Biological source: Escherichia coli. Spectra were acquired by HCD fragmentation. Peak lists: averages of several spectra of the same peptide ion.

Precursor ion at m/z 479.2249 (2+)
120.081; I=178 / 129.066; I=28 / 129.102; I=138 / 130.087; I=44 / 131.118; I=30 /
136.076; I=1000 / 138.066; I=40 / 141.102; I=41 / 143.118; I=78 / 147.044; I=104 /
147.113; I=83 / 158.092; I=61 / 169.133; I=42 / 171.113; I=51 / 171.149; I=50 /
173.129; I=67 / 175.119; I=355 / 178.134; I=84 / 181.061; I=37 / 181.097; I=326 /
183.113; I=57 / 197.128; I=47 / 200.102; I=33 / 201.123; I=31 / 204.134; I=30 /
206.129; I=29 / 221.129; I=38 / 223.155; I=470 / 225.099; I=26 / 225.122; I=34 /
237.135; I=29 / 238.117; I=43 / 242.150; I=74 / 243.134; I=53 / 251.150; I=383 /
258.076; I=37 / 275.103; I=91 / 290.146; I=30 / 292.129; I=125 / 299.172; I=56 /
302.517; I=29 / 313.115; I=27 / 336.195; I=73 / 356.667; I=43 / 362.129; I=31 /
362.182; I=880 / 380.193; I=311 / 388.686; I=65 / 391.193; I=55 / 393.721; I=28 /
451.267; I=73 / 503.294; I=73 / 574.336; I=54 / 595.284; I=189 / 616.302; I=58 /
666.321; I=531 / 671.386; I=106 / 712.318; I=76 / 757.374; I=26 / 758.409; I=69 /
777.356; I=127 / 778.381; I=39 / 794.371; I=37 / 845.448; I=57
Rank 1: YQAGFTDR
Match confidence: 0.99
Other possibilities: -
PTMs: none; Formula: C42H60N12O14; Intensity explained: 37%; Bond coverage: 5 of 7; Organism: Escherichia coli
Fragment annotation:
- immonium Y, 136.076
- y6, 666.321
- y1, 175.119
- y5, 595.284
- immonium F, 120.081
- y7-NH3, 777.356
- b2, 292.129
- b2-NH3, 275.103
- y7-H2O 2+, 388.686
- y1-NH3, 158.092
- y3, 391.193
- y2, 290.146